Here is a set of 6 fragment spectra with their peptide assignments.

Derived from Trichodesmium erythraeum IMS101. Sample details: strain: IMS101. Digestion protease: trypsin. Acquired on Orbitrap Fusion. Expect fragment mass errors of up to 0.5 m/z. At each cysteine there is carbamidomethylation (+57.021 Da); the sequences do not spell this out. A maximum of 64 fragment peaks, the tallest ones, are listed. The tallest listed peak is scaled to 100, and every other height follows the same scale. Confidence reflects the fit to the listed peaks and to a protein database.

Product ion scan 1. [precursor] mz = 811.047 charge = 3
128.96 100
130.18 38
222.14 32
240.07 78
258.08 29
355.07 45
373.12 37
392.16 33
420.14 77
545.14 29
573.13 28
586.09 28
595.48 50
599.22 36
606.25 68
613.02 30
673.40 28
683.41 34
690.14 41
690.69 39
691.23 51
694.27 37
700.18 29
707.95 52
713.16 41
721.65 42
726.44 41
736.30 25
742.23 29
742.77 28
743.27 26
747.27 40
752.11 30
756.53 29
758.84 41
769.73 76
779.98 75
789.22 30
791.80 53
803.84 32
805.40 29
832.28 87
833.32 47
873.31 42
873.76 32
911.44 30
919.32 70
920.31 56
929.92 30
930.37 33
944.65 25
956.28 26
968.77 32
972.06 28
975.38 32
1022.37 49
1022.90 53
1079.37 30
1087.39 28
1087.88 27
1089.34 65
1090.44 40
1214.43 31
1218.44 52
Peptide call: EKDFEAVEHQEGISPEWCLK
Confidence: firm
Protein match: Glucose-methanol-choline oxidoreductase (Tery_0275, Q119R7)
Peak identities:
128.96 100 [y1-H2O]
130.18 38 [unknown]
222.14 32 [unknown]
240.07 78 [b2-H2O]
258.08 29 [b2]
355.07 45 [b3-H2O]
373.12 37 [b3]
392.16 33 [unknown]
420.14 77 [y3]
545.14 29 [y9++]
573.13 28 [unknown]
586.09 28 [unknown]
595.48 50 [unknown]
599.22 36 [unknown]
606.25 68 [y4]
613.02 30 [unknown]
673.40 28 [unknown]
683.41 34 [unknown]
690.14 41 [unknown]
690.69 39 [unknown]
691.23 51 [unknown]
694.27 37 [unknown]
700.18 29 [b12++]
707.95 52 [unknown]
713.16 41 [unknown]
721.65 42 [unknown]
726.44 41 [unknown]
736.30 25 [unknown]
742.23 29 [y12++]
742.77 28 [unknown]
743.27 26 [unknown]
747.27 40 [unknown]
752.11 30 [unknown]
756.53 29 [unknown]
758.84 41 [unknown]
769.73 76 [unknown]
779.98 75 [unknown]
789.22 30 [unknown]
791.80 53 [unknown]
803.84 32 [unknown]
805.40 29 [unknown]
832.28 87 [y6]
833.32 47 [y6 isotope]
873.31 42 [unknown]
873.76 32 [unknown]
911.44 30 [unknown]
919.32 70 [y7]
920.31 56 [unknown]
929.92 30 [unknown]
930.37 33 [unknown]
944.65 25 [unknown]
956.28 26 [y16++]
968.77 32 [unknown]
972.06 28 [unknown]
975.38 32 [unknown]
1022.37 49 [unknown]
1022.90 53 [unknown]
1079.37 30 [unknown]
1087.39 28 [y18++]
1087.88 27 [unknown]
1089.34 65 [y9]
1090.44 40 [y9 isotope]
1214.43 31 [unknown]
1218.44 52 [y10]

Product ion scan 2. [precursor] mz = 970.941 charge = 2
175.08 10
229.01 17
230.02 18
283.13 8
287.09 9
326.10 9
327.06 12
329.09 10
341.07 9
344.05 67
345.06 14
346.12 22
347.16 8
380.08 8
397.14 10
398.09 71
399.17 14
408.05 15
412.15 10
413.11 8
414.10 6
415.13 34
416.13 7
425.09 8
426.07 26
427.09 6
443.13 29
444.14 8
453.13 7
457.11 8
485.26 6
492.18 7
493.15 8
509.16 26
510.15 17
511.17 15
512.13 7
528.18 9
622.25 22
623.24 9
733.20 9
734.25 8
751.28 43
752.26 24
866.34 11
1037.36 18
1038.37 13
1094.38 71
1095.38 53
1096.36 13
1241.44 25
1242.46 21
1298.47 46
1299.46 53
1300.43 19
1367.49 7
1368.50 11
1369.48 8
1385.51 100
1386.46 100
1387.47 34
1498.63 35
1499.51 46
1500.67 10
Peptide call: GGNDVISGFGGNDELYGNR
Confidence: firm
Peak identities:
175.08 10 [y1]
229.01 17 [b3]
230.02 18 [unknown]
283.13 8 [unknown]
287.09 9 [unknown]
326.10 9 [b4-H2O]
327.06 12 [b4-NH3]
329.09 10 [y3-NH3]
341.07 9 [unknown]
344.05 67 [b4]
345.06 14 [unknown]
346.12 22 [y3]
347.16 8 [unknown]
380.08 8 [unknown]
397.14 10 [unknown]
398.09 71 [unknown]
399.17 14 [unknown]
408.05 15 [unknown]
412.15 10 [unknown]
413.11 8 [unknown]
414.10 6 [unknown]
415.13 34 [a5]
416.13 7 [unknown]
425.09 8 [b5-H2O]
426.07 26 [b5-NH3]
427.09 6 [b5-NH3 isotope]
443.13 29 [b5]
444.14 8 [b5 isotope]
453.13 7 [unknown]
457.11 8 [unknown]
485.26 6 [unknown]
492.18 7 [y4-NH3]
493.15 8 [unknown]
509.16 26 [y4]
510.15 17 [unknown]
511.17 15 [unknown]
512.13 7 [unknown]
528.18 9 [a6]
622.25 22 [y5]
623.24 9 [y5 isotope]
733.20 9 [y6-H2O]
734.25 8 [unknown]
751.28 43 [y6]
752.26 24 [y6 isotope]
866.34 11 [y7]
1037.36 18 [y9]
1038.37 13 [y9 isotope]
1094.38 71 [y10]
1095.38 53 [y10 isotope]
1096.36 13 [unknown]
1241.44 25 [y11]
1242.46 21 [y11 isotope]
1298.47 46 [y12]
1299.46 53 [unknown]
1300.43 19 [unknown]
1367.49 7 [y13-H2O]
1368.50 11 [y13-NH3]
1369.48 8 [y13-NH3 isotope]
1385.51 100 [y13]
1386.46 100 [y13 isotope]
1387.47 34 [unknown]
1498.63 35 [y14]
1499.51 46 [unknown]
1500.67 10 [unknown]

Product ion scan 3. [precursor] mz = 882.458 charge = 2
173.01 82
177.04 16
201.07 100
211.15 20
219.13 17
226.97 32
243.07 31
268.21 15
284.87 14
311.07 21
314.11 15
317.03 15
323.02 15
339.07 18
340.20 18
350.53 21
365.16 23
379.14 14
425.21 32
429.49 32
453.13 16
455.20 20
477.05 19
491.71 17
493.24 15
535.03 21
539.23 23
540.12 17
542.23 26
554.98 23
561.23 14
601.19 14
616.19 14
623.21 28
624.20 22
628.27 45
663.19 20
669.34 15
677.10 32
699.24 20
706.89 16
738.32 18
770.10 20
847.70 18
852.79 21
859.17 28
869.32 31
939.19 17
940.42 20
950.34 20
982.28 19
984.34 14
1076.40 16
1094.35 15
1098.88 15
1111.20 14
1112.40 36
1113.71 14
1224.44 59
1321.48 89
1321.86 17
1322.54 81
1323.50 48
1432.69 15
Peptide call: TVLEPLELMDAVFMR
Confidence: firm
Protein match: Glutathione synthetase (gshB, Q10X16)
Peak identities:
173.01 82 [a2]
177.04 16 [unknown]
201.07 100 [b2]
211.15 20 [unknown]
219.13 17 [unknown]
226.97 32 [unknown]
243.07 31 [unknown]
268.21 15 [unknown]
284.87 14 [unknown]
311.07 21 [unknown]
314.11 15 [b3]
317.03 15 [unknown]
323.02 15 [unknown]
339.07 18 [unknown]
340.20 18 [unknown]
350.53 21 [unknown]
365.16 23 [unknown]
379.14 14 [unknown]
425.21 32 [b4-H2O]
429.49 32 [unknown]
453.13 16 [y3]
455.20 20 [unknown]
477.05 19 [unknown]
491.71 17 [y8++]
493.24 15 [unknown]
535.03 21 [unknown]
539.23 23 [unknown]
540.12 17 [unknown]
542.23 26 [unknown]
554.98 23 [unknown]
561.23 14 [unknown]
601.19 14 [unknown]
616.19 14 [unknown]
623.21 28 [y5]
624.20 22 [unknown]
628.27 45 [unknown]
663.19 20 [unknown]
669.34 15 [unknown]
677.10 32 [unknown]
699.24 20 [unknown]
706.89 16 [unknown]
738.32 18 [y6]
770.10 20 [unknown]
847.70 18 [unknown]
852.79 21 [unknown]
859.17 28 [unknown]
869.32 31 [y7]
939.19 17 [unknown]
940.42 20 [unknown]
950.34 20 [unknown]
982.28 19 [y8]
984.34 14 [unknown]
1076.40 16 [unknown]
1094.35 15 [y9-NH3]
1098.88 15 [unknown]
1111.20 14 [unknown]
1112.40 36 [unknown]
1113.71 14 [unknown]
1224.44 59 [y10]
1321.48 89 [y11]
1321.86 17 [unknown]
1322.54 81 [unknown]
1323.50 48 [unknown]
1432.69 15 [unknown]

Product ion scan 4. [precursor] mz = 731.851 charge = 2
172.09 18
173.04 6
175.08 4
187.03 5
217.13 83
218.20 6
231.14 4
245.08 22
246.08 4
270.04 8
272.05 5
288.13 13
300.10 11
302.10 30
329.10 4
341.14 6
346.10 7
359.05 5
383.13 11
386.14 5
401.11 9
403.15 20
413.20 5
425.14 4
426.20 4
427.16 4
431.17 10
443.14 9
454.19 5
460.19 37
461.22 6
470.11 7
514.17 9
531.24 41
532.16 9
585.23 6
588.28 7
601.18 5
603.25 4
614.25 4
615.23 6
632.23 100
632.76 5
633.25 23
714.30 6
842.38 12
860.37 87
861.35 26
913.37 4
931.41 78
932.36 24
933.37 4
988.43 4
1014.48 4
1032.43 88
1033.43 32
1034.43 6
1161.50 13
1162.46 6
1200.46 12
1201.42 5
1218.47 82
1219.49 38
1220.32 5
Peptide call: MLGETAEVTAGGGGGR
Confidence: firm
Protein match: ATPase AAA-2 (Tery_2437, Q112C2)
Peak identities:
172.09 18 [unknown]
173.04 6 [unknown]
175.08 4 [y1]
187.03 5 [unknown]
217.13 83 [a2]
218.20 6 [unknown]
231.14 4 [unknown]
245.08 22 [b2]
246.08 4 [unknown]
270.04 8 [unknown]
272.05 5 [y3-NH3]
288.13 13 [unknown]
300.10 11 [unknown]
302.10 30 [b3]
329.10 4 [y4-NH3]
341.14 6 [unknown]
346.10 7 [y4]
359.05 5 [unknown]
383.13 11 [unknown]
386.14 5 [y5-NH3]
401.11 9 [unknown]
403.15 20 [y5]
413.20 5 [b4-H2O]
425.14 4 [unknown]
426.20 4 [unknown]
427.16 4 [unknown]
431.17 10 [b4]
443.14 9 [y6-NH3]
454.19 5 [unknown]
460.19 37 [y6]
461.22 6 [y6 isotope]
470.11 7 [unknown]
514.17 9 [b5-H2O or y7-NH3]
531.24 41 [y7]
532.16 9 [b5]
585.23 6 [b6-H2O]
588.28 7 [unknown]
601.18 5 [unknown]
603.25 4 [b6]
614.25 4 [y8-H2O]
615.23 6 [y8-NH3]
632.23 100 [y8]
632.76 5 [unknown]
633.25 23 [unknown]
714.30 6 [unknown]
842.38 12 [y10-H2O]
860.37 87 [y10]
861.35 26 [y10 isotope]
913.37 4 [y11-H2O]
931.41 78 [y11]
932.36 24 [unknown]
933.37 4 [unknown]
988.43 4 [unknown]
1014.48 4 [y12-H2O]
1032.43 88 [y12]
1033.43 32 [y12 isotope]
1034.43 6 [unknown]
1161.50 13 [y13]
1162.46 6 [y13 isotope]
1200.46 12 [y14-H2O]
1201.42 5 [unknown]
1218.47 82 [y14]
1219.49 38 [y14 isotope]
1220.32 5 [unknown]

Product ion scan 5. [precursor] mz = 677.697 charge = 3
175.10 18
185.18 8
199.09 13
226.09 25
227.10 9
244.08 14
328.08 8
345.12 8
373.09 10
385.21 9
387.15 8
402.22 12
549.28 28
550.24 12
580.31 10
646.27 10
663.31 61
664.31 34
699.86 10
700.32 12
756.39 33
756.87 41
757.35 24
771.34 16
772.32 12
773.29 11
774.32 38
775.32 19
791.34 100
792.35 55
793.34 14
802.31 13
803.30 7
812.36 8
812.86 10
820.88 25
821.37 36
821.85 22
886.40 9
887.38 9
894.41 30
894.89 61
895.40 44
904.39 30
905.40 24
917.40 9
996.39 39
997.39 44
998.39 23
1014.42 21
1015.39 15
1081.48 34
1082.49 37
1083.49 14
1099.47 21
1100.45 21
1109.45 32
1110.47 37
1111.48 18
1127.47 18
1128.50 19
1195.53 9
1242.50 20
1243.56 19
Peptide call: ENFELRPAGIIQNFNLR
Confidence: firm
Protein match: S-adenosylmethionine synthase (metK, Q10VU5)
Peak identities:
175.10 18 [y1]
185.18 8 [unknown]
199.09 13 [unknown]
226.09 25 [b2-H2O]
227.10 9 [unknown]
244.08 14 [b2]
328.08 8 [unknown]
345.12 8 [unknown]
373.09 10 [b3-H2O]
385.21 9 [y3-NH3]
387.15 8 [unknown]
402.22 12 [y3]
549.28 28 [y4]
550.24 12 [y4 isotope]
580.31 10 [unknown]
646.27 10 [y5-NH3]
663.31 61 [y5]
664.31 34 [y5 isotope]
699.86 10 [unknown]
700.32 12 [y12++]
756.39 33 [unknown]
756.87 41 [y13++]
757.35 24 [unknown]
771.34 16 [b6-H2O]
772.32 12 [unknown]
773.29 11 [unknown]
774.32 38 [unknown]
775.32 19 [unknown]
791.34 100 [y6]
792.35 55 [y6 isotope]
793.34 14 [unknown]
802.31 13 [unknown]
803.30 7 [unknown]
812.36 8 [unknown]
812.86 10 [unknown]
820.88 25 [unknown]
821.37 36 [y14++]
821.85 22 [unknown]
886.40 9 [b7]
887.38 9 [y7-NH3]
894.41 30 [unknown]
894.89 61 [y15++]
895.40 44 [unknown]
904.39 30 [y7]
905.40 24 [unknown]
917.40 9 [unknown]
996.39 39 [unknown]
997.39 44 [unknown]
998.39 23 [unknown]
1014.42 21 [b9]
1015.39 15 [b9 isotope]
1081.48 34 [unknown]
1082.49 37 [unknown]
1083.49 14 [unknown]
1099.47 21 [unknown]
1100.45 21 [unknown]
1109.45 32 [unknown]
1110.47 37 [unknown]
1111.48 18 [unknown]
1127.47 18 [b10]
1128.50 19 [unknown]
1195.53 9 [unknown]
1242.50 20 [y11]
1243.56 19 [y11 isotope]

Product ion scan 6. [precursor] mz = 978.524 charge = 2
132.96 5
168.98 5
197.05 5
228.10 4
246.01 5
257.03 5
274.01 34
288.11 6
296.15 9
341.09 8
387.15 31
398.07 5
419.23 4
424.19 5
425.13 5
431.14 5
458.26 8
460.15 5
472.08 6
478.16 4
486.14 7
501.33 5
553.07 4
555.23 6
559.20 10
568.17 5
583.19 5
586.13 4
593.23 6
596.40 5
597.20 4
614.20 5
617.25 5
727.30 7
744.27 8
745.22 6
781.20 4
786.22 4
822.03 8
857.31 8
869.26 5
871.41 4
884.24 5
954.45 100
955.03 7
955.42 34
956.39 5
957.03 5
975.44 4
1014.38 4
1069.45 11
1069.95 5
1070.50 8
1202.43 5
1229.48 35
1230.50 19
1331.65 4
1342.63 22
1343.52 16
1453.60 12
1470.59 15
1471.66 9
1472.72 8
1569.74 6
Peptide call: LCLVQLCDPLGQVTAIR
Confidence: firm
Protein match: 3'-5' exonuclease (Tery_1621, Q115C4)
Peak identities:
132.96 5 [unknown]
168.98 5 [unknown]
197.05 5 [unknown]
228.10 4 [unknown]
246.01 5 [a2]
257.03 5 [unknown]
274.01 34 [b2]
288.11 6 [y2]
296.15 9 [unknown]
341.09 8 [y3-H2O]
387.15 31 [b3]
398.07 5 [unknown]
419.23 4 [unknown]
424.19 5 [unknown]
425.13 5 [unknown]
431.14 5 [unknown]
458.26 8 [a4]
460.15 5 [y4]
472.08 6 [unknown]
478.16 4 [unknown]
486.14 7 [b4]
501.33 5 [unknown]
553.07 4 [unknown]
555.23 6 [unknown]
559.20 10 [y5]
568.17 5 [unknown]
583.19 5 [unknown]
586.13 4 [a5]
593.23 6 [unknown]
596.40 5 [unknown]
597.20 4 [unknown]
614.20 5 [b5]
617.25 5 [unknown]
727.30 7 [unknown]
744.27 8 [y7]
745.22 6 [unknown]
781.20 4 [unknown]
786.22 4 [unknown]
822.03 8 [unknown]
857.31 8 [y8]
869.26 5 [b7-H2O]
871.41 4 [unknown]
884.24 5 [unknown]
954.45 100 [y9]
955.03 7 [unknown]
955.42 34 [unknown]
956.39 5 [unknown]
957.03 5 [unknown]
975.44 4 [unknown]
1014.38 4 [unknown]
1069.45 11 [y10]
1069.95 5 [unknown]
1070.50 8 [unknown]
1202.43 5 [unknown]
1229.48 35 [y11]
1230.50 19 [y11 isotope]
1331.65 4 [unknown]
1342.63 22 [y12]
1343.52 16 [y12 isotope]
1453.60 12 [y13-NH3]
1470.59 15 [y13]
1471.66 9 [y13 isotope]
1472.72 8 [unknown]
1569.74 6 [y14]